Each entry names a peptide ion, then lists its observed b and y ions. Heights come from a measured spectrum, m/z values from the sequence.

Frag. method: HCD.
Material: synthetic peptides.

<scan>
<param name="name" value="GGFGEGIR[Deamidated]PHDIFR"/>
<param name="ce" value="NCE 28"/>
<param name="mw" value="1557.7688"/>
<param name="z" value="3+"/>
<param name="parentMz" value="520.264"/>
<Mz>941.495 784.410 722.870 687.357 649.336 620.825 556.304 550.298 527.793 471.251 435.271 392.709 344.182 322.187 319.140 262.119 175.119 115.050</Mz>
<RelativeIntensity>600 10000 200 500 5400 1300 3101 700 200 1801 700 3000 900 200 500 900 300 100</RelativeIntensity>
<annotation>"y7" "y6" "y12^2+" "y5" "y11^2+" "y10^2+" "y9^2+" "y4" "y8^2+" "y7^2+" "y3" "y6^2+" "y5^2+" "y2" "b4" "b3" "y1" "b2"</annotation>
</scan>

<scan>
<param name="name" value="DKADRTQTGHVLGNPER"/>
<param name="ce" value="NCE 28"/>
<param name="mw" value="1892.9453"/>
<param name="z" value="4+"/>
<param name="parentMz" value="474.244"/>
<Mz>973.470 784.431 747.376 690.355 685.363 605.302 572.279 555.768 550.948 540.283 527.269 515.257 460.572 441.565 403.871 401.214 370.848 343.185 244.129 201.111 175.119</Mz>
<RelativeIntensity>700 1000 300 300 4800 1801 7798 10000 4900 300 400 800 300 400 1000 2200 1700 200 300 400 1200</RelativeIntensity>
<annotation>"b9" "y7" "b14^2+" "b13^2+" "y6" "b11^2+" "y5" "b10^2+" "y15^3+" "y10^2+" "y14^3+" "y4" "b13^3+" "b12^3+" "b11^3+" "y3" "b10^3+" "y6^2+" "b2" "y3^2+" "y1"</annotation>
</scan>

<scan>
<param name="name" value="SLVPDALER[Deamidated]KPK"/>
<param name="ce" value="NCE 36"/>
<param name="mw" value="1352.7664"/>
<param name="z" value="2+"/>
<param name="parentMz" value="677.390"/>
<Mz>1054.589 957.536 842.509 771.472 658.388 577.332 529.346 527.798 479.272 421.758 372.261 300.192 244.166 201.123 147.113</Mz>
<RelativeIntensity>1400 600 700 500 700 200 600 2100 200 200 3201 600 2200 10000 500</RelativeIntensity>
<annotation>"y9" "y8" "y7" "y6" "y5" "y10^2+" "y4" "y9^2+" "y8^2+" "y7^2+" "y3" "b3" "y2" "b2" "y1"</annotation>
</scan>

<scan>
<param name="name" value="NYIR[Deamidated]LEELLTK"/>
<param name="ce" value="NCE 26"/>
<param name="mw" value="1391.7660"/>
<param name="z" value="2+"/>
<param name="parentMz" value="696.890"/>
<Mz>1246.668 1145.620 1115.667 1032.536 1002.583 919.452 845.498 790.409 732.414 661.367 639.869 623.838 603.371 573.314 558.337 548.283 516.772 474.329 460.230 391.198 361.245 278.114 248.160 147.113</Mz>
<RelativeIntensity>4500 8901 600 5898 1100 5400 1700 1600 1100 200 7002 2300 1300 600 200 700 1400 3401 800 1000 2200 1200 10000 4099</RelativeIntensity>
<annotation>"b10" "b9" "y9" "b8" "y8" "b7" "y7" "b6" "y6" "b5" "y10^2+" "b10^2+" "y5" "b9^2+" "y9^2+" "b4" "b8^2+" "y4" "b7^2+" "b3" "y3" "b2" "y2" "y1"</annotation>
</scan>

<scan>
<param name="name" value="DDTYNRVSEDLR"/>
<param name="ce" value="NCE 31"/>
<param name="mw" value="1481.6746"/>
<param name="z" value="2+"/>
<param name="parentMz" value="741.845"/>
<Mz>1308.570 1195.486 1080.459 864.385 765.316 718.373 684.331 626.818 619.305 403.230 332.109 288.203 231.061 175.119</Mz>
<RelativeIntensity>200 5898 700 100 200 400 1700 3401 300 300 200 10000 100 700</RelativeIntensity>
<annotation>"b11" "b10" "b9" "b7" "b6" "y6" "y11^2+" "y10^2+" "y5" "y3" "b3" "y2" "b2" "y1"</annotation>
</scan>

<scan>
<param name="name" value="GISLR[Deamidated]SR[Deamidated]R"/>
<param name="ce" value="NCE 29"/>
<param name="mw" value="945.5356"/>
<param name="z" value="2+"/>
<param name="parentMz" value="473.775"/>
<Mz>776.437 689.405 576.321 419.236 388.722 371.229 345.206 332.204 288.664 258.145 175.119 171.113</Mz>
<RelativeIntensity>8398 2600 8799 10000 1700 600 300 800 200 5698 3000 6001</RelativeIntensity>
<annotation>"y6" "y5" "y4" "y3" "y6^2+" "b4" "y5^2+" "y2" "y4^2+" "b3" "y1" "b2"</annotation>
</scan>

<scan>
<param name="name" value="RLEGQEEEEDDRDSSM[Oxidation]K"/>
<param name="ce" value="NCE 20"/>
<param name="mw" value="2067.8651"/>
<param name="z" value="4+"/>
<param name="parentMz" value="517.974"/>
<Mz>842.400 743.286 713.358 678.765 614.243 584.315 549.722 538.546 495.860 486.225 485.201 456.257 452.846 427.687 421.704 409.831 399.235 357.182 292.661 270.192 200.121</Mz>
<RelativeIntensity>600 7100 2500 9302 10000 4500 4600 400 700 500 1700 2200 300 1100 1500 500 3799 2300 2100 2000 100</RelativeIntensity>
<annotation>"b7" "y12^2+" "b6" "y11^2+" "y10^2+" "b5" "y9^2+" "y13^3+" "y12^3+" "b8^2+" "y8^2+" "b4" "y11^3+" "y7^2+" "b7^2+" "y10^3+" "b3" "b6^2+" "b5^2+" "b2" "b3^2+"</annotation>
</scan>

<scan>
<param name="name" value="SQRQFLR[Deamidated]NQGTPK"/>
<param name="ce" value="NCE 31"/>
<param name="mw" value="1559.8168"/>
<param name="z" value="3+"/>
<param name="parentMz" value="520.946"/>
<Mz>1031.538 917.495 914.505 801.421 760.410 673.370 647.326 644.336 608.813 580.302 531.291 530.293 516.273 500.258 402.235 380.709 372.199 345.213 324.167 322.672 250.632 244.166 216.098 147.113</Mz>
<RelativeIntensity>100 400 500 1801 5698 1000 10000 9399 500 100 600 2200 100 3401 2300 900 2000 800 2200 700 900 7598 1000 1000</RelativeIntensity>
<annotation>"b8" "b7" "y8" "y7" "b6" "y11^2+" "b5" "y6" "b10^2+" "b9^2+" "y9^2+" "y5" "b8^2+" "b4" "y4" "b6^2+" "b3" "y3" "b5^2+" "y6^2+" "b4^2+" "y2" "b2" "y1"</annotation>
</scan>

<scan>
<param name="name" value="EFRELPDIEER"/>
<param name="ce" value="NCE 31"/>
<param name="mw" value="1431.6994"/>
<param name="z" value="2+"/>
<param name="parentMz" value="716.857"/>
<Mz>1258.595 1129.552 1000.495 887.426 871.452 758.368 675.346 661.315 652.336 578.801 562.262 546.288 500.759 433.219 379.688 304.162 175.119</Mz>
<RelativeIntensity>1400 3201 2300 5601 1300 3601 900 100 10000 300 400 6401 200 800 200 5098 2900</RelativeIntensity>
<annotation>"b10" "b9" "y8" "b7" "y7" "y6" "b5" "y5" "y10^2+" "y9^2+" "b4" "y4" "b8^2+" "b3" "y6^2+" "y2" "y1"</annotation>
</scan>

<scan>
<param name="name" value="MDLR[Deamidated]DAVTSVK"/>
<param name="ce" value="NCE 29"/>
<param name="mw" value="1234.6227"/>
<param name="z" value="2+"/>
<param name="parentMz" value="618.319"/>
<Mz>1104.589 989.563 876.479 719.393 604.366 533.329 517.244 495.285 438.743 434.261 360.159 333.213 247.075 246.181 147.113</Mz>
<RelativeIntensity>800 900 1899 10000 1801 800 100 1300 100 1700 1700 800 4900 400 900</RelativeIntensity>
<annotation>"y10" "y9" "y8" "y7" "y6" "y5" "b4" "y9^2+" "y8^2+" "y4" "b3" "y3" "b2" "y2" "y1"</annotation>
</scan>

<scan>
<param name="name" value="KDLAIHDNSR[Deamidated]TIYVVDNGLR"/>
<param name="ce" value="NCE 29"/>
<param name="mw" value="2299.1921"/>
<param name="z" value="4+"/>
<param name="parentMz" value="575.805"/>
<Mz>935.495 814.426 793.420 772.431 764.891 683.360 673.363 626.818 587.296 576.294 574.294 541.334 497.751 468.251 459.267 454.235 418.214 397.214 386.719 384.532 345.224 337.185 244.129 175.119</Mz>
<RelativeIntensity>4900 700 800 5000 3000 4500 10000 4299 100 2900 7900 700 700 300 3899 200 500 300 200 100 600 700 100 600</RelativeIntensity>
<annotation>"y8" "b14^2+" "b7" "y7" "b13^2+" "b12^2+" "y6" "b11^2+" "y15^3+" "b10^2+" "y5" "b5" "b9^2+" "y8^2+" "y4" "b8^2+" "b11^3+" "b7^2+" "y7^2+" "b10^3+" "y3" "y6^2+" "b2" "y1"</annotation>
</scan>